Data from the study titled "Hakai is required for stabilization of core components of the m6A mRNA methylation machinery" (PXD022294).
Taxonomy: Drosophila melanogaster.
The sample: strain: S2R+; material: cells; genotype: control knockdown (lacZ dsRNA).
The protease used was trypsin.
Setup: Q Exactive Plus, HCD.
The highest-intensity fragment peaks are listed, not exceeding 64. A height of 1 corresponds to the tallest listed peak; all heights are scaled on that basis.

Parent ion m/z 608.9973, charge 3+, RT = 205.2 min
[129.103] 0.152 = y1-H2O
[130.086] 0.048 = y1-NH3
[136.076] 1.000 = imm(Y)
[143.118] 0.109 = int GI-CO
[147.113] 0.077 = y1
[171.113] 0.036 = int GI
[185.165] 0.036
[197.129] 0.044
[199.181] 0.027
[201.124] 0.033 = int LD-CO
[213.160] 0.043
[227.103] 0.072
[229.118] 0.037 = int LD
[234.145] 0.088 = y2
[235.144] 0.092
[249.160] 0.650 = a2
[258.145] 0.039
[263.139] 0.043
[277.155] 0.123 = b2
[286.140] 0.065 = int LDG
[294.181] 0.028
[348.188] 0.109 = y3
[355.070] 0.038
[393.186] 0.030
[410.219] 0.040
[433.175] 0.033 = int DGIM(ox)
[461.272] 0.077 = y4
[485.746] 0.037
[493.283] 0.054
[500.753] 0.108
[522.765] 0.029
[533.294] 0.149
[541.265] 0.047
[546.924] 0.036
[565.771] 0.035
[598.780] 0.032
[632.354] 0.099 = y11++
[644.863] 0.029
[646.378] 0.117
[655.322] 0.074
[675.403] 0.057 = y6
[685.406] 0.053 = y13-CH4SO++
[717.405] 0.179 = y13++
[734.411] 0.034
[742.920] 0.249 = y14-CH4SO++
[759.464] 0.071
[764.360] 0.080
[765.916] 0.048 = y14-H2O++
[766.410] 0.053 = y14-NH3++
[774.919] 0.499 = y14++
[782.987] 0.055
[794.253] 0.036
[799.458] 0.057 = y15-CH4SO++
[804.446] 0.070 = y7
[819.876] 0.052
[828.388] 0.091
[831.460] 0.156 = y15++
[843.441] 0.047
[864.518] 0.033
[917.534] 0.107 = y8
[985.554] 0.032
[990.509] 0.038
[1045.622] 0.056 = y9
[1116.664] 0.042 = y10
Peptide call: YLDGIM(ox)AKLETILNSK [almost certain, 99%]
Modified residues: oxidation on M6; Chemical formula: C81H137N19O26S; Mass error: -0.1 ppm; Bonds covered: 13 of 15; Protein: FI07923p (Karybeta3, Q9VN44); Position in protein: 482-497; Species: Drosophila melanogaster; Precursor neutral mass: 1823.970 Da; Stretches of unproven order: G4-I5, T11-I12